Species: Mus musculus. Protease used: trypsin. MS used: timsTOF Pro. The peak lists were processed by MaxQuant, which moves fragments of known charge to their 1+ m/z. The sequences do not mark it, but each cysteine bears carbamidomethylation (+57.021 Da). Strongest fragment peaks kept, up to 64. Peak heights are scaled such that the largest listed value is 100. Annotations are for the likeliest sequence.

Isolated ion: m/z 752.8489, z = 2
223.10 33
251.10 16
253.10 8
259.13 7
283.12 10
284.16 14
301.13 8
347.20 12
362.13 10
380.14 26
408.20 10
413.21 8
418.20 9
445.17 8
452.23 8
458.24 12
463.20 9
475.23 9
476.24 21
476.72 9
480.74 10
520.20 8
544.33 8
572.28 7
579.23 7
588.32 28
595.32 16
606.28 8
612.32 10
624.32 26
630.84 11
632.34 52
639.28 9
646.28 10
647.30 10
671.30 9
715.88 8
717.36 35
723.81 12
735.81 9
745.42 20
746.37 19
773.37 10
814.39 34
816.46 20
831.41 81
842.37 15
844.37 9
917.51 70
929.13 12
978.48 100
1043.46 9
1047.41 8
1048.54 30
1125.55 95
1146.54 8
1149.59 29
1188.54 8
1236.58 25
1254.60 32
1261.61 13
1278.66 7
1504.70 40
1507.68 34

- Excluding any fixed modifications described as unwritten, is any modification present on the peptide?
  No, none to report.

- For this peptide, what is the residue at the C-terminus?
  Arginine (R).

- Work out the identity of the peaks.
  978.48 -> y7, 1125.55 -> y8, 831.41 -> y6, 717.36 -> y5, 814.39 -> y6-NH3, 223.10 -> a2, 1254.60 -> y9, 588.32 -> y4, 380.14 -> b3, 1236.58 -> y9-H2O, 251.10 -> b2, 362.13 -> b3-H2O, 480.74 -> y7-H2O^2+, 301.13 -> internal YH

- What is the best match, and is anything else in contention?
  SYEFFNELYHR
Estimated probability: 0.99